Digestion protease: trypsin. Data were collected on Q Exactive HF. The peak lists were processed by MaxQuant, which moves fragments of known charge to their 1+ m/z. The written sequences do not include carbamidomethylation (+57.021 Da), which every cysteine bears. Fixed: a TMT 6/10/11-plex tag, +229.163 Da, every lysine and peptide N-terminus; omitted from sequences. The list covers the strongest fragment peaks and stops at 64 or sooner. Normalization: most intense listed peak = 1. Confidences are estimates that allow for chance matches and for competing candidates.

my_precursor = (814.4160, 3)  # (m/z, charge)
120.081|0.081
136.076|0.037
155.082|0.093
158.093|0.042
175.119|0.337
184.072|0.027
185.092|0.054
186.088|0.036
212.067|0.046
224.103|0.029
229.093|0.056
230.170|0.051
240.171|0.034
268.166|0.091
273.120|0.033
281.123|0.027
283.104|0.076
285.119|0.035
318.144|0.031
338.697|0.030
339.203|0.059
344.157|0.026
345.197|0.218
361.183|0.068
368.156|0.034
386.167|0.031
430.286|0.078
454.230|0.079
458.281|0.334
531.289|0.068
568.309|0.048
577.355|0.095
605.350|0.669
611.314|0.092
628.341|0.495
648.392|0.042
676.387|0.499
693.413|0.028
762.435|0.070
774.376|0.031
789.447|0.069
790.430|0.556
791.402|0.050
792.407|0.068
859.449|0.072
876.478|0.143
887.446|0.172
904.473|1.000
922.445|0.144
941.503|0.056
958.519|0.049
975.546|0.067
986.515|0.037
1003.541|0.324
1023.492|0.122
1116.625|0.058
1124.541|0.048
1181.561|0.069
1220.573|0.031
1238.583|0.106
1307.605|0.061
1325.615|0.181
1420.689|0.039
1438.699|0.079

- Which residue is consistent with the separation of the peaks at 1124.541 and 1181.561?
  Gap of 57.020 observed, consistent with residue mass 57.021 for glycine (G).

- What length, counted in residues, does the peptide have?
  It contains 21 residues.

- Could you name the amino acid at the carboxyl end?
  R (arginine).

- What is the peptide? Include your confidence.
  DLFANNVLSGGTTMYPGIADR
Confidence: firm

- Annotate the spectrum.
  904.473 (b6), 605.350 (b3), 790.430 (b5), 676.387 (b4), 628.341 (y6), 175.119 (y1), 458.281 (b2), 1003.541 (b7), 345.197 (b1), 1325.615 (y13), 887.446 (b6-NH3), 922.445 (y8), 876.478 (a6), 1023.492 (y9), 1238.583 (y12), 577.355 (a3), 155.082 (internal-PG), 611.314 (y6-NH3), 268.166 (internal-PGI), 120.081 (imm(F)), 454.230 (internal-PGIAD), 1438.699 (y14), 430.286 (a2), 762.435 (a5), 1181.561 (y11), 361.183 (y3), 531.289 (y5), 975.546 (a7), 1307.605 (y13-H2O), 339.203 (internal-PGIA), 1116.625 (b8), 229.093 (internal-NN), 230.170 (intact tag), 791.402 (y7), 1124.541 (y10), 158.093 (y1-NH3), 648.392 (a4), 1420.689 (y14-H2O), 136.076 (imm(Y)), 986.515 (b7-NH3), 186.088 (internal-AN), 273.120 (y2-NH3), 774.376 (y7-NH3), 318.144 (internal-YPG), 1220.573 (y12-H2O), 344.157 (y3-NH3)

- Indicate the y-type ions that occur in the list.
  y1, y3, y5, y6, y7, y8, y9, y10, y11, y12, y13 and y14.